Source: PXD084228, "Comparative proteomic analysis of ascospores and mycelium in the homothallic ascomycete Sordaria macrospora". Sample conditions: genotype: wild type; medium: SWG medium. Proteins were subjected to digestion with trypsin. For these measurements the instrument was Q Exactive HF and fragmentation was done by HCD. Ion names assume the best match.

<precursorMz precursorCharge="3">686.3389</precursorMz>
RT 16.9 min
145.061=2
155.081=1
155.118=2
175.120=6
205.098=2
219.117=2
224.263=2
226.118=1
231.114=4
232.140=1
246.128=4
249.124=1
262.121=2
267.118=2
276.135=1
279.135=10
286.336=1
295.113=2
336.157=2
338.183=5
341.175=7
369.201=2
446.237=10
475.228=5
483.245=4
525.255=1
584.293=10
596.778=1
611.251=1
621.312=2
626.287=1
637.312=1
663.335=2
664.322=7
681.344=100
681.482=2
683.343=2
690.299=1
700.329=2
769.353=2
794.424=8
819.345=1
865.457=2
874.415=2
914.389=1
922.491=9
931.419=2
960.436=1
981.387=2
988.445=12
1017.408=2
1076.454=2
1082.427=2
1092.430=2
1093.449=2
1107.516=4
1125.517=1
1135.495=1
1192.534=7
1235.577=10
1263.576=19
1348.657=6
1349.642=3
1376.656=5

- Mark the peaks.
  175.120 = y1 +R, 232.140 = y2 +G, 369.201 = y3 +H, 483.245 = y4 +N, 584.293 = y5 +T, 681.344 = y6 +P, 341.175 = y6²⁺, 794.424 = y7 +I, 865.457 = y8 +A, 922.491 = y9 +G, 145.061 = b2 +SG, 475.228 = b5 +SSR, 700.329 = b7 +PQ, 874.415 = b9 +SS, 931.419 = b10 +G, 988.445 = b11 +G, 1135.495 = b12 +F, 1192.534 = b13 +G, 596.778 = b13²⁺, 1263.576 = b14 +A, 1376.656 = b15 +I, 663.335 = y6-H2O, 664.322 = y6-NH3, 769.353 = b8-H2O, 914.389 = b10-NH3, 1107.516 = a12, 1235.577 = a14, 1348.657 = a15, 205.098 = int GF, 226.118 = int PQ, 262.121 = int GGF, 276.135 = int FGA

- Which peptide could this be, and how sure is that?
  SGSSRPQSSGGFGAIPTNHGR (firm)

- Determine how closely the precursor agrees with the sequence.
  Since the calculated m/z is 686.3351, the error works out to +5.5 ppm.

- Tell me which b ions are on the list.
  b2, b5, b7, b9, b10, b11, b12, b13, b14 and b15.

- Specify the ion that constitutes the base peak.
  Assignment for m/z 681.344: y6, i.e. the last 6 residues (PTNHGR), charge 1+.